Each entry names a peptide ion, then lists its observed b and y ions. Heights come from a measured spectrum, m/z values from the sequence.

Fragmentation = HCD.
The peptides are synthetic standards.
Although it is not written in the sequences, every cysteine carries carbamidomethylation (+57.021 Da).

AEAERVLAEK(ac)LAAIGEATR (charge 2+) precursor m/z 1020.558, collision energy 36
1693.912: 9 (b16)
1483.848: 36 (y14)
1394.764: 33 (b13)
1384.779: 47 (y13)
1271.695: 46 (y12)
1200.658: 30 (y11)
1139.605: 26 (b10)
1071.616: 30 (y10)
969.500: 44 (b9)
920.518: 100 (y17 2+)
901.510: 38 (y9)
820.478: 47 (y15 2+)
788.426: 26 (y8)
769.420: 12 (b7)
662.367: 8 (b12 2+)
646.352: 9 (y6)
570.306: 25 (b10 2+)
557.268: 23 (b5)
533.268: 33 (y5)
401.167: 7 (b4)
347.204: 40 (y3)
272.124: 12 (b3)
201.087: 35 (b2)
175.119: 41 (y1)

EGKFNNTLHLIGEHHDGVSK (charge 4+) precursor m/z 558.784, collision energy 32
1453.743: 4 (b13)
1191.612: 9 (y11)
1078.528: 27 (y10)
965.444: 33 (y9)
959.482: 9 (y17 2+)
950.458: 7 (b17 2+)
904.452: 11 (b8)
885.948: 7 (y16 2+)
828.926: 20 (y15 2+)
795.905: 9 (b14 2+)
791.368: 9 (b7)
779.379: 13 (y7)
771.905: 4 (y14 2+)
727.375: 13 (b13 2+)
721.381: 22 (y13 2+)
701.696: 4 (y19 3+)
696.008: 18 (b19 3+)
682.689: 4 (y18 3+)
666.998: 11 (b18 3+)
664.839: 96 (y12 2+)
642.321: 58 (y6)
639.990: 44 (y17 3+)
633.975: 11 (b17 3+)
614.968: 4 (b16 3+)
596.309: 80 (y11 2+)
590.968: 18 (y16 3+)
577.801: 13 (b10 2+)
552.953: 22 (y15 3+)
539.767: 76 (y10 2+)
521.259: 27 (b9 2+)
514.939: 4 (y14 3+)
505.262: 64 (y5)
483.225: 42 (y9 2+)
481.256: 9 (y13 3+)
462.235: 7 (b4)
443.562: 62 (y12 3+)
396.188: 4 (b7 2+)
390.193: 40 (y7 2+)
321.664: 100 (y6 2+)
315.166: 4 (b3)
234.145: 56 (y2)
187.071: 4 (b2)
147.113: 51 (y1)

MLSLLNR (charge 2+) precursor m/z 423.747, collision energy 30
715.446: 22 (y6)
602.362: 100 (y5)
515.330: 11 (y4)
402.246: 12 (y3)
332.164: 3 (b3)
289.162: 3 (y2)
245.132: 10 (b2)
175.119: 6 (y1)

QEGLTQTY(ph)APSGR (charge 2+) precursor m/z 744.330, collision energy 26
1230.551: 41 (y11)
1173.530: 8 (y10)
1072.435: 5 (b9)
1060.446: 98 (y9)
959.398: 21 (y8)
831.340: 100 (y7)
730.292: 53 (y6)
680.301: 3 (y12 2+)
615.779: 5 (y11 2+)
530.727: 31 (y9 2+)
529.262: 9 (b5)
487.262: 43 (y5)
480.203: 8 (y8 2+)
428.214: 22 (b4)
416.225: 69 (y4)
319.172: 3 (y3)
315.130: 16 (b3)
258.108: 23 (b2)
232.140: 3 (y2)
175.119: 3 (y1)

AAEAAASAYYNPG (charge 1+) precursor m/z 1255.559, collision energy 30
806.368: 46 (b9)
643.305: 74 (b8)
572.267: 81 (b7)
485.235: 85 (b6)
414.198: 100 (b5)
343.161: 74 (b4)
287.135: 28 (y3)
272.124: 59 (b3)
173.092: 56 (y2)
143.081: 13 (b2)

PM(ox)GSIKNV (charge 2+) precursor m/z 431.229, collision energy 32
764.397: 35 (y7)
630.328: 67 (b6)
617.362: 36 (y6)
502.233: 61 (b5)
473.308: 11 (y4)
389.149: 80 (b4)
372.689: 56 (b7 2+)
360.224: 47 (y3)
315.668: 10 (b6 2+)
302.117: 44 (b3)
245.095: 100 (b2)
232.129: 64 (y2)
118.086: 26 (y1)

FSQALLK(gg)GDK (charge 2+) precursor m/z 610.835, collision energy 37
1073.595: 20 (y9)
986.563: 13 (y8)
858.504: 80 (y7)
787.467: 54 (y6)
674.383: 89 (y5)
561.299: 100 (y4)
434.203: 11 (b4)
363.166: 13 (b3)
319.161: 48 (y3)
262.140: 9 (y2)
235.108: 19 (b2)
147.113: 36 (y1)

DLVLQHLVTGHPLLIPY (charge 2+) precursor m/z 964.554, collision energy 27
1649.974: 2 (b15)
1536.890: 1 (b14)
1359.778: 1 (y12)
1222.719: 1 (y11)
1213.669: 7 (b11)
1109.635: 2 (y10)
1076.610: 1 (b10)
1019.588: 2 (b9)
918.541: 4 (b8)
874.017: 1 (b16 2+)
825.490: 100 (b15 2+)
819.472: 4 (b7)
768.948: 70 (b14 2+)
715.439: 3 (y6)
712.406: 21 (b13 2+)
706.388: 4 (b6)
655.864: 3 (b12 2+)
607.338: 6 (b11 2+)
441.271: 1 (b4)
392.218: 4 (y3)
328.187: 5 (b3)
279.134: 27 (y2)
229.118: 3 (b2)

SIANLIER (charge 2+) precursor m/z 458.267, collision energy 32
715.410: 100 (y6)
644.373: 24 (y5)
530.330: 10 (y4)
417.246: 13 (y3)
304.162: 8 (y2)
272.160: 3 (b3)
201.123: 20 (b2)
175.119: 16 (y1)

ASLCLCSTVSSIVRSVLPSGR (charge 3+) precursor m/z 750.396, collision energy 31
1046.056: 7 (y19 2+)
989.514: 41 (y18 2+)
909.499: 66 (y17 2+)
852.957: 100 (y16 2+)
772.941: 43 (y15 2+)
729.425: 16 (y14 2+)
715.410: 2 (y7)
678.902: 11 (y13 2+)
629.367: 12 (y12 2+)
585.851: 3 (y11 2+)
545.275: 1 (b5)
529.309: 3 (y5)
436.259: 2 (y8 2+)
432.191: 6 (b4)
416.225: 4 (y4)
272.160: 3 (b3)
175.119: 4 (y1)
159.076: 3 (b2)